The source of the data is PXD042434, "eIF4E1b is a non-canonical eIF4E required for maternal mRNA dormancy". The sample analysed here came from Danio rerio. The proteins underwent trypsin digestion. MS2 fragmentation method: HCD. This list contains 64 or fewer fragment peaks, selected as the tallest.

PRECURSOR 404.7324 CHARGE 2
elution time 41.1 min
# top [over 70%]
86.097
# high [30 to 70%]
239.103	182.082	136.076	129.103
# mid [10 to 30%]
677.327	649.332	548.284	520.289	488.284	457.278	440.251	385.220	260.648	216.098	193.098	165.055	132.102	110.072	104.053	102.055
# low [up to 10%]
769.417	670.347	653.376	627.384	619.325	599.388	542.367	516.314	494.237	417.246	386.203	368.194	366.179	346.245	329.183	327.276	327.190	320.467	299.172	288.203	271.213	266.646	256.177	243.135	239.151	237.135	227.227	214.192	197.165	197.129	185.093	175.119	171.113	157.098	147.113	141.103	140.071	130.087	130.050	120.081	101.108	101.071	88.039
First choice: KISQLGY
P(correct): 85%
Formula: C37H61N9O11 | Theoretical neutral mass: 807.4491 Da | Mass error: +1.5 ppm | Explained intensity: 40% | Cleavages seen: 3 of 6 | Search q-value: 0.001 | Protein's organism: Danio rerio | Peptide ends: one end was not made by the enzyme | Order taken from the database: K1-Q4
Annotation:
86.097 immonium L/I
101.071 immonium Q
101.108 a1
136.076 immonium Y
182.082 y1
214.192 a2
239.103 y2
299.172 internal QLG
329.183 internal ISQ
386.203 internal SQLG
440.251 b4-NH3
457.278 b4
599.388 a6
627.384 b6